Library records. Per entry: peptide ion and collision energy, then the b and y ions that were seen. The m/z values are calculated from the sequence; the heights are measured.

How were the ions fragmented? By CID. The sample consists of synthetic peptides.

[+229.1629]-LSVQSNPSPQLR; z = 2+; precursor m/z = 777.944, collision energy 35
288.203:0.030 "y2"
343.254:0.380 "b1"
416.262:0.020 "y3"
430.286:0.450 "b2"
513.314:0.370 "y4"
529.355:0.350 "b3"
600.346:0.080 "y5"
657.413:0.510 "b4"
697.399:0.930 "y6"
744.445:0.290 "b5"
811.442:0.260 "y7"
858.488:1.000 "b6"
898.474:0.560 "y8"
955.541:0.070 "b7"
1026.533:0.580 "y9"
1042.573:0.610 "b8"
1125.601:0.310 "y10"
1212.633:0.930 "y11"
1267.684:0.090 "b10"
1380.768:0.200 "b11"

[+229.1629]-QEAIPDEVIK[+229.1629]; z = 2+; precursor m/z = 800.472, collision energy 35
358.229:0.070 "b1"
376.276:0.150 "y1"
487.271:0.190 "b2"
489.360:0.090 "y2"
557.339:0.050 "y8^2"
558.308:0.490 "b3"
588.428:0.080 "y3"
671.393:0.690 "b4"
717.471:0.330 "y4"
768.445:0.020 "b5"
832.498:0.020 "y5"
883.472:0.250 "b6"
929.551:1.000 "y6"
1012.515:0.070 "b7"
1042.635:0.120 "y7"
1111.583:0.070 "b8"
1113.672:0.140 "y8"
1224.667:0.110 "b9"
1242.714:0.080 "y9"

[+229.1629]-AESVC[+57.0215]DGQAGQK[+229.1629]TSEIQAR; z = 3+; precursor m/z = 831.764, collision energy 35
301.207:0.020 "b1"
374.215:0.020 "y3"
402.714:0.020 "y7^2"
430.250:0.060 "b2"
487.299:0.090 "y4"
517.282:0.060 "b3"
581.343:0.020 "y8^2"
616.341:0.080 "y5"
645.372:0.020 "y9^2"
673.883:0.080 "y10^2"
703.373:0.040 "y6"
709.402:0.080 "y11^2"
773.431:0.020 "y12^2"
776.381:0.040 "b5"
801.942:1.000 "y13^2"
804.421:0.070 "y7"
845.435:0.050 "b12^2"
859.455:0.030 "y14^2"
891.408:0.440 "b6"
895.959:0.030 "b13^2"
939.470:0.080 "y15^2"
948.429:0.030 "b7"
989.005:0.040 "y16^2"
1003.996:0.180 "b15^2"
1032.521:0.130 "y17^2"
1060.538:0.050 "b16^2"
1076.488:0.040 "b8"
1097.042:0.070 "y18^2"
1124.568:0.070 "b17^2"
1147.525:0.040 "b9"
1160.086:0.100 "b18^2"
1161.679:0.060 "y8"
1204.547:0.010 "b10"
1332.605:0.010 "b11"
1346.759:0.020 "y10"
1417.796:0.010 "y11"
1602.876:0.020 "y13"

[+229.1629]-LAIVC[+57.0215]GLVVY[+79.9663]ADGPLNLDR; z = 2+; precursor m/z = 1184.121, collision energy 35
343.254:0.030 "b1"
414.291:0.180 "b2"
485.751:0.030 "y9^2"
517.273:0.020 "y4"
527.375:0.260 "b3"
607.266:0.020 "y10^2"
626.444:0.160 "b4"
630.357:0.030 "y5"
656.800:0.070 "y11^2"
706.334:0.040 "y12^2"
727.410:0.360 "y6"
784.431:1.000 "y7"
786.474:0.200 "b5"
791.387:0.040 "y14^2"
843.496:0.150 "b6"
871.403:0.060 "y15^2"
899.458:0.140 "y8"
956.580:0.320 "b7"
970.495:0.140 "y9"
977.479:0.110 "y17^2"
1012.997:0.090 "y18^2"
1055.648:0.710 "b8"
1154.717:0.340 "b9"
1213.525:0.200 "y10"
1312.593:0.130 "y11"
1397.747:0.140 "b10"
1411.662:0.160 "y12"
1468.784:0.130 "b11"
1524.746:0.060 "y13"
1581.767:0.110 "y14"
1583.811:0.750 "b12"
1640.832:0.150 "b13"
1737.885:0.010 "b14"
1741.798:0.080 "y15"
1840.866:0.100 "y16"
1850.969:0.040 "b15"
1953.950:0.040 "y17"

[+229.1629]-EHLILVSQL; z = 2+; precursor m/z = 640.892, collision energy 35
260.160:0.060 "y2"
347.193:0.290 "y3"
359.213:0.010 "b1"
361.724:0.150 "b4^2"
418.266:0.650 "b5^2"
446.261:0.080 "y4"
467.800:0.680 "b6^2"
496.272:0.040 "b2"
511.316:0.230 "b7^2"
559.345:0.180 "y5"
575.345:0.550 "b8^2"
609.356:0.120 "b3"
672.429:0.040 "y6"
722.440:0.410 "b4"
785.513:0.010 "y7"
835.524:0.390 "b5"
934.592:1.000 "b6"
1021.624:0.190 "b7"

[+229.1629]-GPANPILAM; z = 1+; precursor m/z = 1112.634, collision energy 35
455.282:0.070 "b3"
544.316:0.020 "y5"
569.324:0.590 "b4"
666.377:0.190 "b5"
779.461:0.630 "b6"
826.449:0.040 "y8"
892.545:1.000 "b7"
963.582:0.900 "b8"

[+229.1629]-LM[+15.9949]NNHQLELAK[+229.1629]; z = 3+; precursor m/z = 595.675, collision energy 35
376.276:0.396 "y1"
428.221:0.229 "b5^2"
447.313:0.729 "y2"
465.795:0.062 "y6^2"
492.250:0.833 "b6^2"
548.792:0.854 "b7^2"
560.397:0.542 "y3"
604.333:0.083 "b3"
613.313:1.000 "b8^2"
669.856:0.708 "b9^2"
689.440:0.604 "y4"
705.374:0.354 "b10^2"
718.376:0.062 "b4"
802.524:0.542 "y5"
855.434:0.167 "b5"
930.582:0.062 "y6"

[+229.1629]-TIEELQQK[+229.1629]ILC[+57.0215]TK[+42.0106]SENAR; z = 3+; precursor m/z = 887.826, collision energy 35
288.640:0.020 "y5^2"
331.218:0.150 "b1"
360.199:0.140 "y3"
373.693:0.060 "y6^2"
444.302:0.130 "b2"
489.242:0.070 "y4"
504.232:0.020 "y8^2"
560.774:0.030 "y9^2"
573.345:0.310 "b3"
576.274:0.190 "y5"
617.316:0.020 "y10^2"
702.387:0.690 "b4"
714.927:0.860 "b8^2"
746.379:0.170 "y6"
771.469:0.830 "b9^2"
795.945:0.300 "y11^2"
815.471:0.350 "b5"
828.011:1.000 "b10^2"
847.427:0.330 "y7"
859.975:0.410 "y12^2"
908.026:0.190 "b11^2"
924.004:0.210 "y13^2"
943.530:0.260 "b6"
958.550:0.180 "b12^2"
980.546:0.620 "y14^2"
1007.457:0.610 "y8"
1043.603:0.260 "b13^2"
1045.067:0.540 "y15^2"
1071.588:0.200 "b7"
1087.119:0.110 "b14^2"
1109.589:0.410 "y16^2"
1120.542:0.720 "y9"
1151.640:0.300 "b15^2"
1166.131:0.600 "y17^2"
1208.661:0.350 "b16^2"
1233.626:0.390 "y10"
1244.180:0.520 "b17^2"
1428.846:0.040 "b8"
1541.930:0.040 "b9"
1590.884:0.040 "y11"
1655.014:0.050 "b10"
1718.942:0.020 "y12"
1815.045:0.010 "b11"
1847.001:0.020 "y13"
1916.093:0.030 "b12"

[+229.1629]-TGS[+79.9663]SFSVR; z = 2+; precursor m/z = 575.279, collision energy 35
175.119:0.230 "y1"
274.187:0.160 "y2"
298.164:0.010 "y5^2"
331.218:0.110 "b1"
361.219:0.330 "y3"
388.239:0.410 "b2"
410.173:0.020 "y7^2"
508.288:0.450 "y4"
555.238:0.130 "b3"
595.320:1.000 "y5"
642.270:0.030 "b4"
762.318:0.030 "y6"
789.338:0.240 "b5"
819.340:0.030 "y7"
876.370:0.050 "b6"
975.439:0.100 "b7"

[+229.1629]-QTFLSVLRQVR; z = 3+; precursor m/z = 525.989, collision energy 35
175.119:0.329 "y1"
201.627:0.026 "y3^2"
274.187:0.079 "y2"
336.219:0.066 "y5^2"
358.229:0.211 "b1"
385.753:0.132 "y6^2"
402.246:0.329 "y3"
429.269:0.066 "y7^2"
459.276:0.619 "b2"
485.811:0.066 "y8^2"
558.347:0.039 "y4"
559.346:0.171 "y9^2"
587.861:0.408 "b8^2"
606.345:0.974 "b3"
609.870:0.592 "y10^2"
651.890:0.710 "b9^2"
671.431:0.039 "y5"
701.424:1.000 "b10^2"
719.429:0.408 "b4"
770.500:0.013 "y6"
806.461:0.395 "b5"
857.532:0.026 "y7"
905.529:0.158 "b6"
1018.613:0.053 "b7"
1218.732:0.013 "y10"

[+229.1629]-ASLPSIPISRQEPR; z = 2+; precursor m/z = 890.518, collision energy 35
272.172:0.220 "y2"
301.207:0.060 "b1"
388.239:0.120 "b2"
491.775:0.010 "y8^2"
501.323:0.230 "b3"
529.273:0.030 "y4"
598.376:0.010 "b4"
626.385:0.030 "b10^2"
640.359:0.080 "y11^2"
685.374:0.100 "y5"
690.414:0.020 "b11^2"
696.902:0.060 "y12^2"
740.418:0.070 "y13^2"
754.935:0.170 "b12^2"
772.406:0.020 "y6"
798.492:0.160 "b6"
803.462:0.110 "b13^2"
982.543:0.110 "y8"
1008.629:0.060 "b8"
1095.627:0.030 "y9"
1251.762:0.040 "b10"
1279.712:0.150 "y11"
1379.821:0.050 "b11"
1392.796:0.020 "y12"
1479.828:0.030 "y13"
1508.863:1.000 "b12"
1605.916:0.050 "b13"